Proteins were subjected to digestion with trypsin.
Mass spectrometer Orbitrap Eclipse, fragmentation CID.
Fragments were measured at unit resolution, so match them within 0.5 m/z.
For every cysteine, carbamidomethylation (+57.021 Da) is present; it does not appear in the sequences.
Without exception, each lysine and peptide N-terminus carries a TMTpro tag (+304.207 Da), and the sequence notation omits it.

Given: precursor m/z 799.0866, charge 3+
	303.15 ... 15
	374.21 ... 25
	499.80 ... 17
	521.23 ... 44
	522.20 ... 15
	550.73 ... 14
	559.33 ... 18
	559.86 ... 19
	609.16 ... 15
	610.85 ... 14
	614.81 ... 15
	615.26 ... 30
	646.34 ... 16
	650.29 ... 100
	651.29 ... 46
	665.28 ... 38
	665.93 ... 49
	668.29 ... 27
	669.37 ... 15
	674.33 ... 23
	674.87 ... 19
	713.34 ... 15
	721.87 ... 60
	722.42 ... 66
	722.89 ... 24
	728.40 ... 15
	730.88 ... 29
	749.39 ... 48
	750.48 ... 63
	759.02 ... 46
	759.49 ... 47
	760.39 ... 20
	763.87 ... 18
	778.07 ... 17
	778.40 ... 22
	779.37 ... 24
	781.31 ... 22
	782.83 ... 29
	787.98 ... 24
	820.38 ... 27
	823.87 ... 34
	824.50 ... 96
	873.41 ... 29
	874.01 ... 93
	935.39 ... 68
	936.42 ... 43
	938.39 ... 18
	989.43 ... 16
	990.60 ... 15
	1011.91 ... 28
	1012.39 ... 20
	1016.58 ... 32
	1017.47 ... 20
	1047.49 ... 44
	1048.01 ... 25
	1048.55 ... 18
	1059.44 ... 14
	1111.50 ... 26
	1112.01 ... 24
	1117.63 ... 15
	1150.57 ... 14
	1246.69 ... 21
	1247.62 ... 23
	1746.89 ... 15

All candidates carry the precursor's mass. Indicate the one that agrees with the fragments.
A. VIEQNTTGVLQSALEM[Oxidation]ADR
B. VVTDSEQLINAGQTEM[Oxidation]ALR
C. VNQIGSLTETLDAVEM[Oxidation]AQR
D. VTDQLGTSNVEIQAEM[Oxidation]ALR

Option C: VNQIGSLTETLDAVEM[Oxidation]AQR.

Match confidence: firm
Fragment ions: y2 303.15 | y3 374.21 | y4 521.23 | y4 13C 522.20 | b8 2+ 559.33 | b9-H2O 2+ 614.81 | b3 646.34 | y5 650.29 | y5 13C 651.29 | b10-H2O 2+ 665.28 | b10 2+ 674.33 | b11-H2O 2+ 721.87 | b11 2+ 730.88 | y6 749.39 | b4 759.49 | b4 13C 760.39 | b12-H2O 2+ 779.37 | y7 820.38 | b13 2+ 823.87 | b14 2+ 873.41 | y8 935.39 | y8 13C 936.42 | b15 2+ 938.39 | b16 2+ 1011.91 | b7 1016.58 | b7 13C 1017.47 | b17 2+ 1047.49 | b18 2+ 1111.50 | b8 1117.63 | b9 1246.69